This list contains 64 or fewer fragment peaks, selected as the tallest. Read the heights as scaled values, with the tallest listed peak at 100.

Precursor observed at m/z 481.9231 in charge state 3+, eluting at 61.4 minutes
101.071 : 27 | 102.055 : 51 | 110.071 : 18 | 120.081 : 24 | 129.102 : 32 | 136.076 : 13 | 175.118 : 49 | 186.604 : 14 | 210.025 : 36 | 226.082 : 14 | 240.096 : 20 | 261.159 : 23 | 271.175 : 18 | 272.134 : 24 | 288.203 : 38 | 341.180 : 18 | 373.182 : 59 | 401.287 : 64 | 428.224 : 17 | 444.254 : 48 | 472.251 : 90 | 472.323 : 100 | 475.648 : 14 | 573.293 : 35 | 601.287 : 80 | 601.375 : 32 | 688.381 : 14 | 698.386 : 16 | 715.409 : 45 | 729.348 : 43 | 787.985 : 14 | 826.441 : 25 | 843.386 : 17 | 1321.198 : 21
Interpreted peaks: 472.323 -> y4+; 472.251 -> b4+; 601.287 -> b5+; 401.287 -> y3+; 373.182 -> b3+; 102.055 -> imm E; 175.118 -> y1+; 444.254 -> a4+; 715.409 -> y6+; 729.348 -> b6+; 288.203 -> y2+; 101.071 -> imm Q; 826.441 -> y7-NH3+; 272.134 -> b2+; 271.175 -> y2-NH3+; 843.386 -> b7+; 698.386 -> y6-NH3+
Candidates, best first:
* RDTVEQNEALLR, 99%
Modified residues: none
Mass error: -0.2 ppm
Share of listed intensity explained: 69%
Bond coverage: 10 of 11
Residues whose order the peaks leave open: R1-D2

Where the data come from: Organisms in this study: Leishmania tarentolae and Trypanosoma cruzi cruzi. The peptides result from digestion with trypsin. Recorded on Q Exactive.